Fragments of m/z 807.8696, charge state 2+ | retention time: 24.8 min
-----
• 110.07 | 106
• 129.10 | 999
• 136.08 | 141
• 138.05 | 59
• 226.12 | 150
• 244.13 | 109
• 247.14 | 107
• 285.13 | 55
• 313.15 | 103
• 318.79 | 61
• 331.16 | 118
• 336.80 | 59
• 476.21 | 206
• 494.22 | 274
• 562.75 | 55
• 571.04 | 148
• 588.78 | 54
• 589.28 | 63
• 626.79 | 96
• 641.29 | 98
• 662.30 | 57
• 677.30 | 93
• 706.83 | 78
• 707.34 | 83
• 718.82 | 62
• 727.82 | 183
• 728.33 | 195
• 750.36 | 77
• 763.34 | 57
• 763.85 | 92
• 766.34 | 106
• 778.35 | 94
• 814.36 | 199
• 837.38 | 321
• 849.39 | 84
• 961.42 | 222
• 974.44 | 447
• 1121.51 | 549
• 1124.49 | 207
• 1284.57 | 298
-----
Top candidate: SDKYFHARGNYDAA
P(correct): 99%
Formula: C71H99N21O23; Explained intensity: 62%; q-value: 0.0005; Order not shown by the fragments: S1-D2, R8-N10, Y11-D12
Matched peaks: 766.34 [y7], 837.38 [y8], 974.44 [y9], 1121.51 [y10], 1284.57 [y11], 706.83 [y12++], 331.16 [b3], 494.22 [b4], 641.29 [b5], 778.35 [b6], 849.39 [b7], 588.78 [b10++], 727.82 [b12++], 763.34 [b13++], 313.15 [b3-H2O], 476.21 [b4-H2O], 718.82 [b12-H2O++], 750.36 [a6], 244.13 [internal-DK], 285.13 [internal-FH], 110.07 [Imm-H], 136.08 [Imm-Y], 589.28 [b10++ isotope], 707.34 [y12++ isotope], 728.33 [b12++ isotope], 763.85 [b13++ isotope]

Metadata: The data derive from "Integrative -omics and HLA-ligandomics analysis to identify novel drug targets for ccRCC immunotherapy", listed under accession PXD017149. Biological source: Homo sapiens. The sample: material: tumor tissue; clinical group: clear cell renal cell carcinoma; extract: HLA class II peptides (Tü39 and L243 immunoprecipitation). Data were acquired on peptides that had not been treated with a protease. For these measurements the instrument was LTQ Orbitrap and fragmentation was done by HCD.